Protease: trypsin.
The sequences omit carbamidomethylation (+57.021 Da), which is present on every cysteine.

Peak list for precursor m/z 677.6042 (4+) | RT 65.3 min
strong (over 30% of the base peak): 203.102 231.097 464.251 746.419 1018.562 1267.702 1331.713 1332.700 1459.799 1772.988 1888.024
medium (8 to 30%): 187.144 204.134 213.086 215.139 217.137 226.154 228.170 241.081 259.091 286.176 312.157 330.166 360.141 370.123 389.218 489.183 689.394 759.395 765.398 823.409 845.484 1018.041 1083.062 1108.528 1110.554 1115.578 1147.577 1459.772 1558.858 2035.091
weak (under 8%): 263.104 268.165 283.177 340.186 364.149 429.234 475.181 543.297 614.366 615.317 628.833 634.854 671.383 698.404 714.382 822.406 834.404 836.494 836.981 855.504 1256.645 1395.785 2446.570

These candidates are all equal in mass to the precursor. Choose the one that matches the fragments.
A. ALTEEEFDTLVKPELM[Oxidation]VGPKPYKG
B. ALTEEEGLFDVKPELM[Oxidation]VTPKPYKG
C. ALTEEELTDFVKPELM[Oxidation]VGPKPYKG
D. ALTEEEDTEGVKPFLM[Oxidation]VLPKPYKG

Best fit: A
The number of matched b and y ions is 13 for A, 6 for B, 11 for C and 8 for D.

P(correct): 0.99
Fragment annotation: y(2) +KG (204.134), y(4) +PY (464.251), y(6) +PK (689.394), y(7) +G (746.419), y(8) +V (845.484), y(12) (1331.713), y(13) +K (1459.799), y(14) +V (1558.858), y(16) +TL (1772.988), y(17) +D (1888.024), y(18) +F (2035.091), y(18) 2+ (1018.041), b(3) +ALT (286.176), y(12)-CH4SO (1267.702), b(3)-H2O (268.165), int. GPK (283.177), int. DTL-H2O (312.157), int. DTL (330.166), int. PEL (340.186), int. TEE (360.141), int. FDT (364.149), int. KPY (389.218), int. DTLV (429.234), int. TEEE (489.183), int. PKPYK (614.366)